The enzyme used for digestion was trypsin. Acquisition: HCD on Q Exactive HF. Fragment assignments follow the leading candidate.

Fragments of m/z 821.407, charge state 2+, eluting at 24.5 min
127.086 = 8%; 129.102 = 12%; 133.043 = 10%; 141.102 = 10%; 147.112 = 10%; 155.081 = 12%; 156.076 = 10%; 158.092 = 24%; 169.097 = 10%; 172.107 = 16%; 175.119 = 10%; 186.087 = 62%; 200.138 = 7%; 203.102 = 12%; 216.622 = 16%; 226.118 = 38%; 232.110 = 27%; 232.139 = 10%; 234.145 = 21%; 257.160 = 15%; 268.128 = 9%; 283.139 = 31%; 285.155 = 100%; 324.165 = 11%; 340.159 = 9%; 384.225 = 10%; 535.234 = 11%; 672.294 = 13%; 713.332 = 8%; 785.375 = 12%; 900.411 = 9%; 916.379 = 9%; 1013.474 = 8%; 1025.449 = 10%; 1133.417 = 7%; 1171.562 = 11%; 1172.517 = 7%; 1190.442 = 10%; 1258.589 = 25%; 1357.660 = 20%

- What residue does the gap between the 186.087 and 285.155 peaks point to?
  Gap of 99.068 observed, consistent with residue mass 99.068 for valine (V).

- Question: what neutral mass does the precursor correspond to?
  Subtract 1.00728 from the m/z and multiply the result by 2: 1640.799 Da.

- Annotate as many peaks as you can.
  y1+ 147.112, y2+ 234.145, y5+ 535.234, y6+ 672.294, y7+ 785.375, y8+ 900.411, y9+ 1013.474, y11+ 1171.562, y12+ 1258.589, y13+ 1357.660, b2+ 186.087, b3+ 285.155, b4+ 384.225, y1-H2O+ 129.102, b3-NH3+ 268.128, a2+ 158.092, a3+ 257.160

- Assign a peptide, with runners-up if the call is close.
  NAVVSSAIDLHGEN(+0.98)SK
Confidence: probable, 95%
Competing matches: none

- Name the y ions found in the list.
  y1, y2, y5, y6, y7, y8, y9, y11, y12 and y13.